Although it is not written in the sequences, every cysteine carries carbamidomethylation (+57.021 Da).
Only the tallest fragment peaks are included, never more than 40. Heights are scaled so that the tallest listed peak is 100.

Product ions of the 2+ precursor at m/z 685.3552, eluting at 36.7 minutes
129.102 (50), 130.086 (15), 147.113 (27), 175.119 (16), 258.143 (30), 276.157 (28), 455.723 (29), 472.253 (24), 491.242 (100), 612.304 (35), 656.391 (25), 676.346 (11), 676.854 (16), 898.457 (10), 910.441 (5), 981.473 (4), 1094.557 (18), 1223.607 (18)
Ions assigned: y1 +K (147.113) | y2 +E (276.157) | y8 (898.457) | b4 (472.253) | b8 (910.441) | b8++ (455.723) | b9 +A (981.473) | b9++ (491.242) | b10 +L (1094.557) | b11 +E (1223.607) | b11++ (612.304) | y1-H2O (129.102) | y1-NH3 (130.086) | y2-H2O (258.143) | precursor-H2O++ (676.346) | precursor-NH3++ (676.854)
Candidates:
* VRTDHTAEALEK (highly likely)
Mods: none
Elemental formula: C57H96N18O21
Monoisotopic mass: 1368.6997 Da
Precursor error: -2.8 ppm
Intensity explained: 91%
Taxon: Pseudomonas putida

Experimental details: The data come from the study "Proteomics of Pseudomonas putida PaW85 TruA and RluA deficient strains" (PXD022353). Species: Pseudomonas putida KT2440. Conditions of this sample: strain: PaW85 (KT2440 isogenic); material: whole cells; genotype: wild type; medium: M9 glucose + casamino acids; time: mid-log phase. The proteins underwent trypsin digestion. MS used: LTQ Orbitrap XL.